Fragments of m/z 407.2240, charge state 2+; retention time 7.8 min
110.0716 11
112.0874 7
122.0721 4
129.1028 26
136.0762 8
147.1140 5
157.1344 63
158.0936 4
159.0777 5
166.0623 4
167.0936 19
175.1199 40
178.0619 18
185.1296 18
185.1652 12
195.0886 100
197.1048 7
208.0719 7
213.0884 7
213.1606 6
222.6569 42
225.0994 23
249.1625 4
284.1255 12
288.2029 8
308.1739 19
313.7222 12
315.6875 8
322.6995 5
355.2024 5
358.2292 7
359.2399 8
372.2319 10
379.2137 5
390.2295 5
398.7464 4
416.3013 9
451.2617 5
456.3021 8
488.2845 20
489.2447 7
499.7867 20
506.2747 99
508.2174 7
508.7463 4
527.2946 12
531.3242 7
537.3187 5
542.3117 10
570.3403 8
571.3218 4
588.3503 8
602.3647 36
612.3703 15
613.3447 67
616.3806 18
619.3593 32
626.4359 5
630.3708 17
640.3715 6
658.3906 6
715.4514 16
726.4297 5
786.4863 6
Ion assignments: 110.0716 [imm H] | 112.0874 [imm R-NH3] | 136.0762 [imm Y] | 158.0936 [y1-NH3+] | 167.0936 [a2+] | 175.1199 [y1+] | 195.0886 [b2+] | 308.1739 [b3+] | 489.2447 [y4-NH3+] | 506.2747 [y4+] | 619.3593 [y5+]
Proposed peptides: {"GHIPYAR": "likely"}
Measured neutral mass: 812.433 Da

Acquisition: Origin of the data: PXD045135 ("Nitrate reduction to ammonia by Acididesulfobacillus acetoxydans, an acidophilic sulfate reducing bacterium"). The sample was sourced from Acididesulfobacillus acetoxydans. The sample: strain: DSM 29876; material: cells; medium: anoxic basal medium with glycerol and yeast extract; time: mid-exponential phase; treatment: sulfate as electron acceptor (20 mM sulfate). The proteins were cleaved with trypsin. Mass spectrometer: Orbitrap Exploris 480. Fragmentation method: HCD.